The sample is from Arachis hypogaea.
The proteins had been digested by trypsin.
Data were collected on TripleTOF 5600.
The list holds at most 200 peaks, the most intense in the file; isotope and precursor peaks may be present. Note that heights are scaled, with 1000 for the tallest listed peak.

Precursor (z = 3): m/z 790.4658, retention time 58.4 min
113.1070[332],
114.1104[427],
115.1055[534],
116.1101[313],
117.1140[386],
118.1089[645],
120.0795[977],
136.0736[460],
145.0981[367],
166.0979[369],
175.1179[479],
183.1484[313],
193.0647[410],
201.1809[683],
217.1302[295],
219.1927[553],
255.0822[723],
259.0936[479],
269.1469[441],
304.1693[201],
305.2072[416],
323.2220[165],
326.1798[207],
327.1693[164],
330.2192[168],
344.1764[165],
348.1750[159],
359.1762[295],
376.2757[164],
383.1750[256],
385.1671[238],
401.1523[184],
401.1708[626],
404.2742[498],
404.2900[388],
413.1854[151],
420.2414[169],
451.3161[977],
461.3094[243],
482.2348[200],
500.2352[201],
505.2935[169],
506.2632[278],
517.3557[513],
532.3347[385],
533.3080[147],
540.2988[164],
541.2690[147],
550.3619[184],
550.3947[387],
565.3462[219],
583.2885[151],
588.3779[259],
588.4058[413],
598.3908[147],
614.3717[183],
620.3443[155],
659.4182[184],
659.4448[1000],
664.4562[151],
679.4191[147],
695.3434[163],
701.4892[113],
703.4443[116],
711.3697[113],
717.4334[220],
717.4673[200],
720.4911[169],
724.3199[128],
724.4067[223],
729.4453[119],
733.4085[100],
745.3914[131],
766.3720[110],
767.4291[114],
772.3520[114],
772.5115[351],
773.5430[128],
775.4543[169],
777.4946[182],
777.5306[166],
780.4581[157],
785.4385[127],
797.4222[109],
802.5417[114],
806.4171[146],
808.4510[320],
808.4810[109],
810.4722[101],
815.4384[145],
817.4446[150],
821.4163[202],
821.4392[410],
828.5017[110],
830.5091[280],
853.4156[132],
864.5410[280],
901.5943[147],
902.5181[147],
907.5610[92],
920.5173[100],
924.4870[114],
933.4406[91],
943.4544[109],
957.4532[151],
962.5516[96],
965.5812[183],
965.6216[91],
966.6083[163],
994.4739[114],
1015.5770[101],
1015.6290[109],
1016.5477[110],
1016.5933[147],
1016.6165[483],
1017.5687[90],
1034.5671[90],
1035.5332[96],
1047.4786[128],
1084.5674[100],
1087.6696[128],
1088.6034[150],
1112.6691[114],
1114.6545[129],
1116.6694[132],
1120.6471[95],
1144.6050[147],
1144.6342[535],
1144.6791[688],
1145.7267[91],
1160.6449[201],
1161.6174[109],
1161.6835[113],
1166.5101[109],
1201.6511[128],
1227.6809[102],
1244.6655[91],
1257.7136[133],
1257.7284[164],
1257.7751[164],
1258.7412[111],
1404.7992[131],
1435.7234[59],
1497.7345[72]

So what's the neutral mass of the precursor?
With 1.00728 as the proton mass, (m/z − 1.00728) × 3 = 2368.376 Da.

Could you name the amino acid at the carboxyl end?
Lysine, i.e. K.

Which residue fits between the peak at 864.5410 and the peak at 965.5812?
Difference 101.0402, in line with threonine (T) (residue mass 101.0477).

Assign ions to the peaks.
451.3161 y1 +K[iTRAQ8plex], 550.3947 y2 +V, 720.4911 y4 +GL, 777.4946 y5 +G, 864.5410 y6 +S, 965.5812 y7 +T, 1112.6691 y8 +F, 404.2742 b1 +[iTRAQ8plex]-V, 517.3557 b2 +L, 588.4058 b3 +A, 659.4448 b4 +A, 772.5115 b5 +L, 1016.5933 b7 +ED, 1144.6342 b9 +AG, 1257.7284 b10 +I, 1404.7992 b11 +F, 113.1070 reporter, 114.1104 reporter, 115.1055 reporter, 116.1101 reporter, 117.1140 reporter, 118.1089 reporter, 1258.7412 b10 isotope

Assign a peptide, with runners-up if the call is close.
[iTRAQ8plex]-VLAALEDAGIFTSGGLVK[iTRAQ8plex]
Estimated probability: 99%

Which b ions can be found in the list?
b1, b2, b3, b4, b5, b7, b9, b10 and b11.

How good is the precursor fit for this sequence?
m/z calculated: 790.4682. Resulting error: -3.0 ppm.

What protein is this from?
Peroxisome biogenesis protein 22 (Ahy_A03g015527, A0A445E113), residues 196 to 213 (other genes whose proteins hold it: 1).